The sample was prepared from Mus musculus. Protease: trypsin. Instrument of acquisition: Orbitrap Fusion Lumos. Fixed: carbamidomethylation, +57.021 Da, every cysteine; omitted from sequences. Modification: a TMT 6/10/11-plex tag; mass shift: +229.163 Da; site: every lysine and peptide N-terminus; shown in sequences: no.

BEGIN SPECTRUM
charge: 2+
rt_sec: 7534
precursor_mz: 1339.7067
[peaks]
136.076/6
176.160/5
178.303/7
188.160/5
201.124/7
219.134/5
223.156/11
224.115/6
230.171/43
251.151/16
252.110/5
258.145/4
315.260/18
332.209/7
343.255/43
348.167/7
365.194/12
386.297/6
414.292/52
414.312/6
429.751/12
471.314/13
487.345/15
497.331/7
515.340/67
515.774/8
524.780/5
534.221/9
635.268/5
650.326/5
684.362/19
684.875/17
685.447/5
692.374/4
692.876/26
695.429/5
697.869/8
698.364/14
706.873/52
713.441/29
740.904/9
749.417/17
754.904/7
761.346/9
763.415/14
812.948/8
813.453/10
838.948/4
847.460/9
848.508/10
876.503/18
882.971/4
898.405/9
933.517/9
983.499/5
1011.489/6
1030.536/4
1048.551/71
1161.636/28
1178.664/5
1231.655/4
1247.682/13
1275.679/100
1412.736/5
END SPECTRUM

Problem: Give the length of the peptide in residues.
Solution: The peptide has 24 residues.

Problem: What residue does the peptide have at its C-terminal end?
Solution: L/I (leucine or isoleucine).

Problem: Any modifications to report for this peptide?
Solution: Nope.

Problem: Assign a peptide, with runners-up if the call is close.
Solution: LATPTYGDLNHLVSATMSGVTTSL 0.99

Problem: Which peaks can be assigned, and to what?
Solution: 219.13 [y2] | 343.26 [b1] | 414.29 [b2] | 515.34 [b3] | 713.44 [b5] | 876.50 [b6] | 933.52 [b7] | 1048.55 [b8] | 1161.64 [b9] | 1275.68 [b10] | 1412.74 [b11] | 763.42 [b12(2+)] | 812.95 [b13(2+)] | 201.12 [y2-H2O] | 497.33 [b3-H2O] | 695.43 [b5-H2O] | 1030.54 [b8-H2O] | 754.90 [b12-NH3(2+)] | 847.46 [b14-H2O(2+)] | 882.97 [b15-H2O(2+)] | 315.26 [a1] | 386.30 [a2] | 487.35 [a3] | 685.45 [a5] | 848.51 [a6] | 1247.68 [a10] | 223.16 [HL-CO internal] | 224.12 [NH-CO internal] | 251.15 [HL internal] | 252.11 [NH internal] | 258.15 [VSA internal] | 365.19 [LNH internal] | 534.22 [PTYGD internal] | 136.08 [immonium Y] | 230.17 [tag ion] | 813.45 [b13(2+)+i]

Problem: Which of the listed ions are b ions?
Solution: b1, b2, b3, b5, b6, b7, b8, b9, b10, b11, b12 and b13.